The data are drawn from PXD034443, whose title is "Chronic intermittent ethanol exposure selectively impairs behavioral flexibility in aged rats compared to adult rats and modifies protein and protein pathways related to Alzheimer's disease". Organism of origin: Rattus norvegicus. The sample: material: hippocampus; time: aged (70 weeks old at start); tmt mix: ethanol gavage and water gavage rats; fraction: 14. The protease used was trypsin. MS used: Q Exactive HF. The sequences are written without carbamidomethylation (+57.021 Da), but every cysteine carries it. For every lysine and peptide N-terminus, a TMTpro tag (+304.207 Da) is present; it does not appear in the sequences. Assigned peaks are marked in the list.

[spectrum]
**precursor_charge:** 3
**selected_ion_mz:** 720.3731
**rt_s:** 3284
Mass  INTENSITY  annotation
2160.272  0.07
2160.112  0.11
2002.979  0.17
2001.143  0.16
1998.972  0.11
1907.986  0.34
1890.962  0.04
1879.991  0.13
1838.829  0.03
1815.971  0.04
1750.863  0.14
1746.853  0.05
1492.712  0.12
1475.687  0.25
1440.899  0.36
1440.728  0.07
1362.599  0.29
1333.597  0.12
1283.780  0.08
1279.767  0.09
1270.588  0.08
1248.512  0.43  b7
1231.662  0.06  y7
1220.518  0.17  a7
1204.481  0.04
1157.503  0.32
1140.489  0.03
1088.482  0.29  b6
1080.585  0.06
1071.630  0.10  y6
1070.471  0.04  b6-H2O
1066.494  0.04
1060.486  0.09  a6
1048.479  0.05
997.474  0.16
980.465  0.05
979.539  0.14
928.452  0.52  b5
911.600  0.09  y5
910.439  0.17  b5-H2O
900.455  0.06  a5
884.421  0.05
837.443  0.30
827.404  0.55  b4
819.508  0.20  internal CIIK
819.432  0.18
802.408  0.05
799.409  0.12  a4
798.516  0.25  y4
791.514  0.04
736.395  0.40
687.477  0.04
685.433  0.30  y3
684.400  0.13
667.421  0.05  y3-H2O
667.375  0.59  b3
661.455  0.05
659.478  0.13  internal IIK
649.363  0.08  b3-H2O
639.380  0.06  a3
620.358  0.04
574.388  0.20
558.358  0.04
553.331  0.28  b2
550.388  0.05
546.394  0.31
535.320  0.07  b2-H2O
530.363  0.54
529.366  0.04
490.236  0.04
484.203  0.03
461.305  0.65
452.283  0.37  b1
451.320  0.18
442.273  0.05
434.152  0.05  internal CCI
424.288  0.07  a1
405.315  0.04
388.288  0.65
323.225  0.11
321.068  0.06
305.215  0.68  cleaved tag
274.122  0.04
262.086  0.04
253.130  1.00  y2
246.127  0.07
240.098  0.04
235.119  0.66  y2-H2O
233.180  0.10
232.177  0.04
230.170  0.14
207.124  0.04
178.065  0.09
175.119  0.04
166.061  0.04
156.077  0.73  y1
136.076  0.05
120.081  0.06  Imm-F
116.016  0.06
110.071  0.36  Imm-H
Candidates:
* FTNCTCCIIKPH: high, 99%
Chemical formula: C81[13C]14H153N21[15N]4O25S3 | Calculated monoisotopic mass: 2158.0983 Da | Matched intensity: 50% | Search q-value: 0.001 | From protein: Nucleoside diphosphate kinase homolog 7 (Nme7, Q9QXL7) | Precursor neutral mass: 2158.097 Da | Stretches of unproven order: none